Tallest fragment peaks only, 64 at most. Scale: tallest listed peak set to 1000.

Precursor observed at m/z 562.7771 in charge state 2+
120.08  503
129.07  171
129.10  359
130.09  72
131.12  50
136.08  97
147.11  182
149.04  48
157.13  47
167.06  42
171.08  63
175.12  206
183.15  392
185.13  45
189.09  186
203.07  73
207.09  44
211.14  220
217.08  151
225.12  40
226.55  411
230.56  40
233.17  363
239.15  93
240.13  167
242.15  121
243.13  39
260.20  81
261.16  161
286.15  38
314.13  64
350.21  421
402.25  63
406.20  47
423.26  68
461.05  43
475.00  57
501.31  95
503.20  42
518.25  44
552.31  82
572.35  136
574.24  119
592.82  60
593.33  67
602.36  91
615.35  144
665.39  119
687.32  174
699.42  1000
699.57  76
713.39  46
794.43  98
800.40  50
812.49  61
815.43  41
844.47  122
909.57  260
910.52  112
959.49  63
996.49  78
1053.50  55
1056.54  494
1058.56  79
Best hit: AGSDELEYLK (0.90)
Mods: none; Formula: C49H77N11O19; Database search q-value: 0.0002; Protein: Adenylate kinase (ADK1, S8EQC0); Protein positions: 2-11
Explained peaks: b2 = 129.07, y1-H2O = 129.10, y1-NH3 = 130.09, immonium Y = 136.08, y1 = 147.11, y2 = 260.20, y3 = 423.26, y9-H2O++ = 518.25, y4 = 552.31, y5 = 665.39, y6 = 794.43, y8 = 996.49, y9 = 1053.50
Another precursor seems to contribute: SEPLPTGGVLR, charge 2, m/z 563.32; its peaks: y1 = 175.12, b2 = 217.08, b3 = 314.13, y5 = 501.31, y6 = 602.36, y7 = 699.42

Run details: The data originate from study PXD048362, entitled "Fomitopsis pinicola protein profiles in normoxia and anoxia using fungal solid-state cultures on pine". Species sampled: Fomitopsis pinicola. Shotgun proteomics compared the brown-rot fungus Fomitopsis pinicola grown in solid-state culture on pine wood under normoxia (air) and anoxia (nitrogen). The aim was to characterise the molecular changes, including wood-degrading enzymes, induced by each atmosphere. The protease here was trypsin. The measurements were made on Orbitrap Exploris 480.